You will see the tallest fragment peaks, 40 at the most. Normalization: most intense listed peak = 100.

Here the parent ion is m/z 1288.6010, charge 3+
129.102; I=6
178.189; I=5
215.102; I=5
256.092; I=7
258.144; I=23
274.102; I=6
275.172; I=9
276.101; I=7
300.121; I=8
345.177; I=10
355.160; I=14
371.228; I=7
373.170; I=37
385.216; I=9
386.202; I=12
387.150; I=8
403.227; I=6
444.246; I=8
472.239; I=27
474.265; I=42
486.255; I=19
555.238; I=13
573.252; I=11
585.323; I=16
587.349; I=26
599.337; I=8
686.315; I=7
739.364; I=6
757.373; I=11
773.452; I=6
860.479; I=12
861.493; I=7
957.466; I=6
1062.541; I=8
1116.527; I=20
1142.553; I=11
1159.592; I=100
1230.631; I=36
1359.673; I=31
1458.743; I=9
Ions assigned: y2 at 275.17, y3 at 403.23, y4 at 474.27, y5 at 587.35, y7 at 773.45, y8 at 860.48, y10 at 1062.54, y11 at 1159.59, y12 at 1230.63, y13 at 1359.67, y14 at 1458.74, b2 at 215.10, b4 at 373.17, b5 at 472.24, b6 at 585.32, b11 at 1142.55, y1-18 at 129.10, y2-17 at 258.14, y3-18 at 385.22, y3-17 at 386.20, b4-18 at 355.16, a4 at 345.18, a5 at 444.25, DTG-18 internal at 256.09, DTG internal at 274.10, M(ox)Q internal at 276.10, PSD internal at 300.12, ELK internal at 371.23, PSDS internal at 387.15, ELKD internal at 486.26, PSDSSV internal at 573.25
Possible sequences:
- VDTGVILEEGELKDDGEDSEM(ox)QVEAPSDSSVIAQQK (confidence 0.90)
Mods: oxidation on M21
Monoisotopic mass: 3862.7790 Da
Mass error: +0.6 ppm
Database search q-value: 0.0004
Neutral mass: 3862.781 Da

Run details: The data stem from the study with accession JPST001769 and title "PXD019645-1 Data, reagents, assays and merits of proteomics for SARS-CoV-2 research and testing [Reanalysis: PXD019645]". The digestion used trypsin. Instrument: Orbitrap Fusion Lumos.